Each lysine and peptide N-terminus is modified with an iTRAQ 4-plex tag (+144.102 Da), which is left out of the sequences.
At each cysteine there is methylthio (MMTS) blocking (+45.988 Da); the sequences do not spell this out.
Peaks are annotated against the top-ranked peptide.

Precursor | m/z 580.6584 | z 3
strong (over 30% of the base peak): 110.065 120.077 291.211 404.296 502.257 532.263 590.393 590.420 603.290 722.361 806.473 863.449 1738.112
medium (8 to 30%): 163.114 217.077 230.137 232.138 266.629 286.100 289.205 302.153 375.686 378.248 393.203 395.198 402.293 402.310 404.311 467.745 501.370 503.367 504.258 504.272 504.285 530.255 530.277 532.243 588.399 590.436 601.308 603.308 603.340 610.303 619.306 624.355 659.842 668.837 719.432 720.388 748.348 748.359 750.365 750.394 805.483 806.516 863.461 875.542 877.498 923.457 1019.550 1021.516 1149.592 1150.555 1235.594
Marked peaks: 291.211 [y1] | 404.296 [y2] | 532.263 [b3] | 863.449 [b6] | 590.393 [y4] | 806.473 [y6] | 502.257 [b8-H2O²⁺] | 375.686 [b5²⁺] | 504.272 [a3] | 302.153 [b4²⁺] | 619.306 [b10²⁺] | 467.745 [b7²⁺] | 877.498 [y7] | 610.303 [b10-H2O²⁺] | 719.432 [y5] | 232.138 [b1] | 659.842 [b11-H2O²⁺] | 603.308 [b4] | 503.367 [y3] | 266.629 [b3²⁺] | 668.837 [b11²⁺] | 1150.555 [b9] | 1021.516 [b8] | 395.198 [b2] | 750.365 [b5]
Candidate sequences: {"SYHAFLASESVIK": "99%"}
Calculated mass: 1738.9498 Da
Error: +2.1 ppm
Explained intensity: 46%
Cleavages seen: 12 of 12
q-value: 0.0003
Protein's organism: Arabidopsis thaliana
Precursor neutral mass: 1738.953 Da
Order taken from the database: none

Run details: The sample under study is from Arabidopsis thaliana. The sample: material: root; fraction: SCX fraction 48. Peptides were generated by digestion with trypsin. Instrument | TripleTOF 5600.